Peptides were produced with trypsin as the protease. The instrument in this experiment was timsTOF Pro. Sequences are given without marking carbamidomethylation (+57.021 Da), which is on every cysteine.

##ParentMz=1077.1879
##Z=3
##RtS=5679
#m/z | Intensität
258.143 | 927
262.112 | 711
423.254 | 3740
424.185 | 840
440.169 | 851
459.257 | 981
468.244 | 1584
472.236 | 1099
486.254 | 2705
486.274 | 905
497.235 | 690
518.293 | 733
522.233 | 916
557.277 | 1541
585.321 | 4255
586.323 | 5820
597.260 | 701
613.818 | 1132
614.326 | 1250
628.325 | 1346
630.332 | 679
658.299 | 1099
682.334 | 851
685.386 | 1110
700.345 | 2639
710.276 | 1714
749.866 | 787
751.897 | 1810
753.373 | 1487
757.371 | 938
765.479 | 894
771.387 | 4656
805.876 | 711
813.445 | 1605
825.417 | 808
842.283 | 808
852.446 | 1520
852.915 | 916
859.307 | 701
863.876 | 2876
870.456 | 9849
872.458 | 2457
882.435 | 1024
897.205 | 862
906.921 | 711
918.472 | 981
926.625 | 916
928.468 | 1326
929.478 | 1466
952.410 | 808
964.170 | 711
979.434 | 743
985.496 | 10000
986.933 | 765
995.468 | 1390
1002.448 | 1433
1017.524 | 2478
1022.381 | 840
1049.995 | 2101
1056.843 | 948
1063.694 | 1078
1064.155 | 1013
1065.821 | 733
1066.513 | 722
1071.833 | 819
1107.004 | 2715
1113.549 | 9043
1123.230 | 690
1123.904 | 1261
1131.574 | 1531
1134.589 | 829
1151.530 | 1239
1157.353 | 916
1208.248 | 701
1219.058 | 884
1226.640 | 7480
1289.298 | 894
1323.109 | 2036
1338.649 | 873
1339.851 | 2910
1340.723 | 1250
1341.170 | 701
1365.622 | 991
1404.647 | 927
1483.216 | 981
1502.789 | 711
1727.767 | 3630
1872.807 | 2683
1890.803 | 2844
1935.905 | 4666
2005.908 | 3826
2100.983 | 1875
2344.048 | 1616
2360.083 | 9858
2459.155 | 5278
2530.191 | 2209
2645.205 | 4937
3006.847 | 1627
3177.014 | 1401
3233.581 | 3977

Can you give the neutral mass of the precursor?
3228.542 Da, from (m/z − 1.00728) × 3.

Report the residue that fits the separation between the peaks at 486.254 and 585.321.
The spacing of 99.067 matches valine (V), whose residue mass is 99.068.

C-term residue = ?
K (lysine).

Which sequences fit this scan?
{"EISGVVDAVFNYGDNM(ox)YIIQGDQVYIYK": 0.99}

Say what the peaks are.
258.143 is int. ISG, 423.254 is y3, 424.185 is int. M(ox)YI, 468.244 is b5-H2O, 486.254 is b5, 518.293 is int. YIIQ, 557.277 is y9(2+), 585.321 is b6, 586.323 is y4, 613.818 is y10(2+), 682.334 is b7-H2O, 685.386 is y5, 700.345 is b7, 751.897 is y12(2+), 753.373 is b8-H2O, 771.387 is b8, 813.445 is y6, 825.417 is y13(2+), 852.446 is b9-H2O, 870.456 is b9, 882.435 is y14(2+), 928.468 is y7, 929.478 is y7 isotope, 985.496 is y8, 1017.524 is b10, 1049.995 is y17(2+), 1107.004 is y18(2+), 1113.549 is y9, 1131.574 is b11, 1226.640 is y10, 1323.109 is y22(2+), 1502.789 is y12, 1727.767 is b16, 1872.807 is b17-H2O, 1890.803 is b17, 1935.905 is y16, 2360.083 is y19, 2459.155 is y20, 2530.191 is y21, 2645.205 is y22

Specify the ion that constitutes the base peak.
The peak at m/z 985.496 belongs to y8, i.e. the last 8 residues (GDQVYIYK), charge 1+.

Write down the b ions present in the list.
b5, b6, b7, b8, b9, b10, b11, b16 and b17.

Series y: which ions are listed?
y3, y4, y5, y6, y7, y8, y9, y10, y12, y13, y14, y16, y17, y18, y19, y20, y21 and y22.